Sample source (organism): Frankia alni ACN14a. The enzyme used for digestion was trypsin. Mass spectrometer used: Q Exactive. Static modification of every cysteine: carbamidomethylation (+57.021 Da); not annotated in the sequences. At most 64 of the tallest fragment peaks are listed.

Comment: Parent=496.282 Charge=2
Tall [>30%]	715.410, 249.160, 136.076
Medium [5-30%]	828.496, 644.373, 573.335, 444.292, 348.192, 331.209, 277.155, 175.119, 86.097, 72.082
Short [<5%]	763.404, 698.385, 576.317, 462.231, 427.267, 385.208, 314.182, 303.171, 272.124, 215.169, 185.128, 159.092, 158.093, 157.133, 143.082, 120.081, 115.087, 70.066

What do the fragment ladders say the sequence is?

Precursor record: m/z 496.282 | charge 2+ | neutral mass 990.549 Da.

y ions, from the C-terminus, starting at water plus a proton (19.018):
y1 175.119: +156.101 = R
y? 331.209: +156.090 = a gap consistent with R, or G + V
y? 444.292: +113.083 = L/I
y? 573.335: +129.043 = E
y? 644.373: +71.038 = A
y? 715.410: +71.037 = A
y? 828.496: +113.086 = L/I
The last y ion falls 163.06 short of MH+, which corresponds to Y

b ions: N-terminus first, starting mass one proton (1.007):
b2 277.155: +276.148 = a gap consistent with L/I + Y
b3 348.192: +71.037 = A

Putting the steps together: YLAAEL[156.090 Da]R. This is not a full sequence. Leu and Ile weigh the same, so both are written L.

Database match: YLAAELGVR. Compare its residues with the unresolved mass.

Gap 156.090 -> GV (156.090)
Its calculated mass is 990.550 Da, and the precursor gives 990.549.

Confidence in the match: very high, 99%
Annotation: 175.119 is y1; 331.209 is y3; 444.292 is y4; 573.335 is y5; 644.373 is y6; 715.410 is y7; 828.496 is y8; 277.155 is b2; 348.192 is b3; 158.093 is y1-NH3; 314.182 is y3-NH3; 427.267 is y4-NH3; 698.385 is y7-NH3; 249.160 is a2; 115.087 is internal-AA-CO; 143.082 is internal-AA; 157.133 is internal-LA-CO; 185.128 is internal-LA; 272.124 is internal-AAE; 385.208 is internal-LAAE; 72.082 is imm. V; 86.097 is imm. L/I; 136.076 is imm. Y